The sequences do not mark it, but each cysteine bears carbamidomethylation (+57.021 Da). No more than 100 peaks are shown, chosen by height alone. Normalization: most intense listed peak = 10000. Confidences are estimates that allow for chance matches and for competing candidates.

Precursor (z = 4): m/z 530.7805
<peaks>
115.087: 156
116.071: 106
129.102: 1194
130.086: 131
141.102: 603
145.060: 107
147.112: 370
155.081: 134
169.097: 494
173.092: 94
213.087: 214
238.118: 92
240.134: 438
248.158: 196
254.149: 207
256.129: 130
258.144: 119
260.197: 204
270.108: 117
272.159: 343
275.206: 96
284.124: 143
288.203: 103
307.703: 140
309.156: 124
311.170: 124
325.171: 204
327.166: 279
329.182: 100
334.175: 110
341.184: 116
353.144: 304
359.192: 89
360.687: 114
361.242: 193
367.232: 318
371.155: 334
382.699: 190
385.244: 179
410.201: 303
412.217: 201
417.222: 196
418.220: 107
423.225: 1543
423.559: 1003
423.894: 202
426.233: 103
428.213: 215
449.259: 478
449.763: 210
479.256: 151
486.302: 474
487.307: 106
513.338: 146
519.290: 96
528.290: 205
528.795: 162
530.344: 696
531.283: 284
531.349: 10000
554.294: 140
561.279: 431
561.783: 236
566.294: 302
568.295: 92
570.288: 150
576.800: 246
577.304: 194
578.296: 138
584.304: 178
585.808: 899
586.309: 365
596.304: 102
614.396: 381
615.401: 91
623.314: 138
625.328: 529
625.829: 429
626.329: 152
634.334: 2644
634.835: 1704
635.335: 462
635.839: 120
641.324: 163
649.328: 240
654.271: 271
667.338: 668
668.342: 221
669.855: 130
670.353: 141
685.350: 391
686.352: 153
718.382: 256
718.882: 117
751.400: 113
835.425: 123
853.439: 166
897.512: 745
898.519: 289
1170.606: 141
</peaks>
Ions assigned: 634.334: y12 2+; 634.835: y12 2+ 13C; 423.225: y12 3+; 129.102: y1-H2O; 423.559: y12 3+ 13C; 585.808: y11 2+; 897.512: y8; 667.338: b7-H2O; 625.328: y12-H2O 2+; 169.097: b3-H2O 2+; 449.259: y8 2+; 486.302: y4; 635.335: y12 2+ 13C2; 240.134: b2-H2O; 625.829: y12-H2O 2+ 13C; 685.350: b7; 614.396: y5; 147.112: y1; 586.309: y11 2+ 13C; 371.155: int PN[Deamidated]GT; 566.294: b6-H2O; 898.519: y8 13C; 327.166: int PGTA; 718.382: y14 2+; 576.800: y11-H2O 2+; 668.342: b7-H2O 13C; 428.213: int PGTAT; 213.087: int PN[Deamidated]; 449.763: y8 2+ 13C; 528.290: y10 2+; 423.894: y12 3+ 13C2; 412.217: b4; 577.304: y11-H2O 2+ 13C; 382.699: b8-H2O 2+; 584.304: b6; 853.439: b9; 528.795: y10 2+ 13C; 686.352: b7 13C; 626.329: y12-H2O 2+ 13C2; 479.256: y14 3+; 284.124: int APN[Deamidated]; 1170.606: y11; 670.353: y13 2+ 13C; 307.703: y5 2+; 623.314: int PADKPN; 155.081: int PG; 130.086: y1-NH3; 256.129: int PGT; 669.855: y13 2+; 835.425: b9-H2O; 635.839: y12 2+ 13C3; 258.144: b2; 718.882: y14 2+ 13C; 270.108: int PN[Deamidated]G; 341.184: int DKP; 334.175: b7-H2O 2+; 418.220: b9-H2O 2+; 487.307: y4 13C; 275.206: y2; 519.290: y10-H2O 2+; 173.092: int TA; 238.118: int PGT-H2O; 615.401: y5 13C
Suggested sequence: EKPGTATPAPN[Deamidated]GTPADKPNKK 98%
Mods: deamidation on N11; Formula: C91H150N26O32; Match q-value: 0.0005; Order taken from the database: E1-K2, P3-G4, T5-A6, G12-T13, P14-D16, P18-N19

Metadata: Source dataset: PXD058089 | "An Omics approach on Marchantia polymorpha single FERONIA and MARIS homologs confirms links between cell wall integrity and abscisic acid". Taxonomy: Marchantia polymorpha. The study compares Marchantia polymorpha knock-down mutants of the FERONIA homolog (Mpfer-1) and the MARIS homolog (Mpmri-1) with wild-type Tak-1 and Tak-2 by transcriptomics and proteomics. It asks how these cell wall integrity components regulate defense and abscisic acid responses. Digested with trypsin. Instrument: Q Exactive Plus (fragmentation by HCD).